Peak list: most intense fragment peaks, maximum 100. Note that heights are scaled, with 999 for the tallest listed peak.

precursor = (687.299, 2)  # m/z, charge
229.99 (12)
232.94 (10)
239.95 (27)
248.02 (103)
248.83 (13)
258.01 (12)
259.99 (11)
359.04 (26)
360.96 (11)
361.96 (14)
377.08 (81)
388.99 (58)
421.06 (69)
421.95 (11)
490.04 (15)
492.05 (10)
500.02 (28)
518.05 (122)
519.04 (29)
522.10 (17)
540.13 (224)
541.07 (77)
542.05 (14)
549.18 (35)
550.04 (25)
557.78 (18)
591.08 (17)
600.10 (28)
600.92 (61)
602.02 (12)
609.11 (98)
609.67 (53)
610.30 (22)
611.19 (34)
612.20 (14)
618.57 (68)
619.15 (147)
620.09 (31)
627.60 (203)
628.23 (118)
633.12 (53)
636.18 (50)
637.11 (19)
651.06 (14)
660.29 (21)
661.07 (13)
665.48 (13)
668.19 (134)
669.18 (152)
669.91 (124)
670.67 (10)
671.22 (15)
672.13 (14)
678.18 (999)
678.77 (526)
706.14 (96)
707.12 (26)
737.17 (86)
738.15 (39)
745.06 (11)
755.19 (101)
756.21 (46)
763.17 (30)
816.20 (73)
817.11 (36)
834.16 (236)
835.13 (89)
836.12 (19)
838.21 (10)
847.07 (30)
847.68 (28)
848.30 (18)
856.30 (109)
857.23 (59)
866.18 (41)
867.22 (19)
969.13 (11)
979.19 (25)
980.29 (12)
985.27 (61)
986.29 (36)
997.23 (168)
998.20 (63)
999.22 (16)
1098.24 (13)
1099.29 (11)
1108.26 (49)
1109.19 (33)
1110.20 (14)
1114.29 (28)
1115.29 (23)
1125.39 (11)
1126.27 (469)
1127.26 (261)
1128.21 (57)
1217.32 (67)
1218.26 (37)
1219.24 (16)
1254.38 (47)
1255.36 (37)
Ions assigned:
- 248.02: y2
- 377.08: y3
- 540.13: y4
- 611.19: y5
- 668.19: y6
- 755.19: y7
- 856.30: y8
- 985.27: y9
- 1114.29: y10
- 1217.32: y11
- 609.11: y11++
- 388.99: b4
- 518.05: b5
- 619.15: b6
- 706.14: b7
- 763.17: b8
- 834.16: b9
- 997.23: b10
- 1126.27: b11
- 1254.38: b12
- 627.60: b12++
- 359.04: y3-H2O
- 737.17: y7-H2O
- 500.02: b5-H2O
- 816.20: b9-H2O
- 979.19: b10-H2O
- 1108.26: b11-H2O
- 678.18: parent-H2O++
- 519.04: b5 isotope
- 541.07: y4 isotope
- 612.20: y5 isotope
- 620.09: b6 isotope
- 707.12: b7 isotope
- 756.21: y7 isotope
- 817.11: b9-H2O isotope
- 835.13: b9 isotope
- 857.23: y8 isotope
- 980.29: b10-H2O isotope
- 986.29: y9 isotope
- 998.20: b10 isotope
- 1109.19: b11-H2O isotope
- 1115.29: y10 isotope
- 1127.26: b11 isotope
- 1218.26: y11 isotope
- 1255.36: b12 isotope
Plausible peptides:
1. GVCEETSGAYEKT, 0.99
Calculated mass: 1372.5817 Da
Intensity explained: 70%
Bonds covered: 11 of 12
Protein: Protein AMBP (AMBP, P02760)
Taxon: Homo sapiens
Peptide ends: one end was not made by the enzyme

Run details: In terms of species, the sample is from Homo sapiens. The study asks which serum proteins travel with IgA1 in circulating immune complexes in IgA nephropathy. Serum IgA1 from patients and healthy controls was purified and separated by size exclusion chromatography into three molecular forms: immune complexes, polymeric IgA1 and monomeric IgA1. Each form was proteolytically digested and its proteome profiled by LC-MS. Jacalin affinity purification of serum IgA1, Superose 6 SEC into IC, polymeric and monomeric pools, digestion with IgA1 hinge protease (HK50 or TIGR4) plus trypsin, C18 cleanup; nanoLC C18 90 min, Orbitrap Velos Pro top-10 DDA. Conditions of this sample: material: blood serum; extract: monomeric IgA1 fraction. Cleavage enzyme: trypsin. Instrument for these spectra: LTQ Orbitrap Velos. Low-resolution MS/MS; allow 0.5 m/z on fragment masses.